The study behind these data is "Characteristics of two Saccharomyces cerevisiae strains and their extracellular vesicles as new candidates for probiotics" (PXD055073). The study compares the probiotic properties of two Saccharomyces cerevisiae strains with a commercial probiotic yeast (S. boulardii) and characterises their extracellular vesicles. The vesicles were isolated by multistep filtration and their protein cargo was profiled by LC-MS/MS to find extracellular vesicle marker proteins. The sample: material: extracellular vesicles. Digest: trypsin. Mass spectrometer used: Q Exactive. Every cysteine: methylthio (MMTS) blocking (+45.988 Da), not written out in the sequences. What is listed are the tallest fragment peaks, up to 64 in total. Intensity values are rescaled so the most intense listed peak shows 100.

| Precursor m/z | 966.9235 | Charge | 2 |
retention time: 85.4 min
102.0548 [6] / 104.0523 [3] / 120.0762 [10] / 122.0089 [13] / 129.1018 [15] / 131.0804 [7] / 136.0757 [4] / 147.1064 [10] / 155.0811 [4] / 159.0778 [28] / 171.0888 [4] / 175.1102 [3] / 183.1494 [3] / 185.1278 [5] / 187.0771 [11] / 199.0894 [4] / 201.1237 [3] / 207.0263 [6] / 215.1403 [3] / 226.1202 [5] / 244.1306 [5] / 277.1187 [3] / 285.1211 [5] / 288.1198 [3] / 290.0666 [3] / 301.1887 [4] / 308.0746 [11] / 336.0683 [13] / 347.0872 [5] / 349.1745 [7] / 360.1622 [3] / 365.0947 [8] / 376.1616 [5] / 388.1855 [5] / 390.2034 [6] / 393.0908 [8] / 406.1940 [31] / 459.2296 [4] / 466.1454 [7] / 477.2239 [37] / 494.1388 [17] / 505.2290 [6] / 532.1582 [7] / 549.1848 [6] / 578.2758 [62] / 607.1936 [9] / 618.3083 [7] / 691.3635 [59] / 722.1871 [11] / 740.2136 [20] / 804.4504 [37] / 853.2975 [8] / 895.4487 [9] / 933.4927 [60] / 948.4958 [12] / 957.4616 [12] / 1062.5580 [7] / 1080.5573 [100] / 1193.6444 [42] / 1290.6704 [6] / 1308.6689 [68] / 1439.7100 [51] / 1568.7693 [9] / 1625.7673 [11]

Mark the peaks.
ion	m/z
y3 +SDK	349.1745
y4 +G	406.1940
y5 +A	477.2239
y6 +T	578.2758
y7 +L	691.3635
y8 +I	804.4504
y9 +E	933.4927
y10 +F	1080.5573
y11 +L	1193.6444
y12 +D	1308.6689
y13 +M	1439.7100
y14 +E	1568.7693
y15 +G	1625.7673
b2 +TG	159.0778
b3 +C	308.0746
b4 +G	365.0947
b5 +E	494.1388
b7 +MD	740.2136
b8 +L	853.2975
y1-H2O	129.1018
y2-H2O	244.1306
y4-H2O	388.1855
y10-H2O	1062.5580
y12-H2O	1290.6704
b3-H2O	290.0666
b4-H2O	347.0872
b7-H2O	722.1871
a2	131.0804
a5	466.1454
int. GC	207.0263
int. LT	215.1403
int. FE	277.1187
int. CGE	336.0683
int. MDL	360.1622
int. LFE	390.2034
int. GCGE	393.0908
int. DLFE	505.2290
E immonium	102.0548
M immonium	104.0523

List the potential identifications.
{"TGCGEMDLFEILTAGSDK": "99%"}

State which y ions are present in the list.
y3, y4, y5, y6, y7, y8, y9, y10, y11, y12, y13, y14 and y15.

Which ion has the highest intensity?
The peak at m/z 1080.5573 is assigned to y10, which represents the last 10 residues (FEILTAGSDK), charge 1+.